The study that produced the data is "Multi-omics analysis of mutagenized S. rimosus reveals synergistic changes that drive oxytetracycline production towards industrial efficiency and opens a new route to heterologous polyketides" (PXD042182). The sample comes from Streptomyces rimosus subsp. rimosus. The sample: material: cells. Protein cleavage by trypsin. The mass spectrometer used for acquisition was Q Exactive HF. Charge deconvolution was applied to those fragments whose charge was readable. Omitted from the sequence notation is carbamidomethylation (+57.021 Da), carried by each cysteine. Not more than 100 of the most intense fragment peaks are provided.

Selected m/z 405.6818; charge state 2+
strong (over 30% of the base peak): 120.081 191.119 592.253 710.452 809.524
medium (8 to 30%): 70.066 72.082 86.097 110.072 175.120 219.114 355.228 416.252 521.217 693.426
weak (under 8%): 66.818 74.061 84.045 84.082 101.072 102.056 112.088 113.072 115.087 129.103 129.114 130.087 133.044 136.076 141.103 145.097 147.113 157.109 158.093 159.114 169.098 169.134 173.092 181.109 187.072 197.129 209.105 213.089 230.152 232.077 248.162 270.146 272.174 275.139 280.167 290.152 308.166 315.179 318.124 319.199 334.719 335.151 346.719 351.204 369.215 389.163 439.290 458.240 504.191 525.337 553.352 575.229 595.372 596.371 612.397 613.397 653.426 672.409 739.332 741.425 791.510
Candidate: AFADACR (0.95)
Modified residues: only the fixed ones
Precursor mass error: +0.0 ppm
Source protein: Phosphoenolpyruvate-protein phosphotransferase (ptsI, A0ABY3ZB37)
Protein positions: 396-402
Organism: Streptomyces rimosus
Explained peaks:
* 175.12 = y1
* 335.15 = y2
* 521.22 = y4
* 592.25 = y5
* 219.11 = b2
* 290.15 = b3
* 157.11 = y1-H2O
* 158.09 = y1-NH3
* 318.12 = y2-NH3
* 389.16 = y3-NH3
* 504.19 = y4-NH3
* 575.23 = y5-NH3
* 191.12 = a2
* 187.07 = int(AD)
* 232.08 = int(AC)
* 112.09 = immonium R-NH3
* 120.08 = immonium F
* 129.11 = immonium R
* 133.04 = immonium C(cam)